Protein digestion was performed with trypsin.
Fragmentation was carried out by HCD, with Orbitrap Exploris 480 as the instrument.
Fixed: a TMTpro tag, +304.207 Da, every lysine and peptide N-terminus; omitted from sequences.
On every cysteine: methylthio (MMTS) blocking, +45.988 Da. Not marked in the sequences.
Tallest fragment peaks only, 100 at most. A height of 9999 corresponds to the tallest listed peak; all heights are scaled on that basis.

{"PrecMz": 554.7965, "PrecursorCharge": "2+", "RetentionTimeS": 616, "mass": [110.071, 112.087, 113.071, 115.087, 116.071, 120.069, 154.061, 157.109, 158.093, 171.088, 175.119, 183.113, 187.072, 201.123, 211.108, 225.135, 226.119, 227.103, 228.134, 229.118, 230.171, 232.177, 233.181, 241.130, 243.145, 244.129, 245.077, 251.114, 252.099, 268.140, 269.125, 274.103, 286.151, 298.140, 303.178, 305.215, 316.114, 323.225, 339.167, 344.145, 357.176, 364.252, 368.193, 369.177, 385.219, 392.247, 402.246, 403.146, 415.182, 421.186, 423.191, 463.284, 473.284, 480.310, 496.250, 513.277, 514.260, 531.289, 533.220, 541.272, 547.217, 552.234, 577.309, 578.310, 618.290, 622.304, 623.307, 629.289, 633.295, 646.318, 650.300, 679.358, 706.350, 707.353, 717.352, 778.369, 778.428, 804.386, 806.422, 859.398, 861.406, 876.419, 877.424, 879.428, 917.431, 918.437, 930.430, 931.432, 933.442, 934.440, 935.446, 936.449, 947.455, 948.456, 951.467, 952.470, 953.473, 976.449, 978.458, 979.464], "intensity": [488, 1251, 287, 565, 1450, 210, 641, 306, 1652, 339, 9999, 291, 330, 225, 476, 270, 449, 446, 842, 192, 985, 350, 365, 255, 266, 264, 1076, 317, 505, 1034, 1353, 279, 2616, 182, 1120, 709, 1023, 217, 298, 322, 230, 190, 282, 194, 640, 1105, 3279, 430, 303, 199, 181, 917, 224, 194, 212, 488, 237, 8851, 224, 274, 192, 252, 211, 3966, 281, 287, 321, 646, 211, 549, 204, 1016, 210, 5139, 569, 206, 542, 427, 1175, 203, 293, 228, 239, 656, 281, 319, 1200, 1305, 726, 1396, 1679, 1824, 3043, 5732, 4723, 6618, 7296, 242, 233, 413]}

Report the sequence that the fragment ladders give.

Taking the precursor at m/z 554.7965 with its charge of 2+, we get a neutral mass of 1107.578 Da.

The y ions, taken from the C-terminus, build up from water plus a proton (19.018):
y1 175.119: +156.101 = R
y2 303.178: +128.059 = Q
y3 402.246: +99.068 = V
y4 531.289: +129.043 = E
y5 646.318: +115.029 = D
y6 717.352: +71.034 = A
Last y -> MH+ (whole peptide): 391.23 = S with the terminal +304.21

With a proton (1.007) as the starting point, the b ladder from the N-terminus reads:
b1 392.247: +391.240 = S with the terminal +304.21
b2 463.284: +71.037 = A
b3 578.310: +115.026 = D
b4 707.353: +129.043 = E
b5 806.422: +99.069 = V
From the last b ion up to MH+ less water: 284.15 = a gap, perhaps Q + R

The peptide comes out as SADEVQR, calculated mass 1107.584 Da.

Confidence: very high, 99%
Marked peaks: [(112.087, "immonium R-NH3"), (157.109, "y(1)-H2O"), (158.093, "y(1)-NH3"), (175.119, "y(1)"), (286.151, "y(2)-NH3"), (303.178, "y(2)"), (305.215, "tag ion"), (316.114, "int(ADE)"), (339.167, "int(EVQ-H2O)"), (344.145, "int(DEV)"), (357.176, "int(EVQ)"), (364.252, "a(1)"), (385.219, "y(3)-NH3"), (392.247, "b(1)"), (402.246, "y(3)"), (415.182, "int(ADEV)"), (463.284, "b(2)"), (513.277, "y(4)-H2O"), (514.260, "y(4)-NH3"), (531.289, "y(4)"), (578.310, "b(3)"), (629.289, "y(5)-NH3"), (646.318, "y(5)"), (679.358, "a(4)"), (707.353, "b(4)"), (717.352, "y(6)"), (778.428, "a(5)"), (806.422, "b(5)")]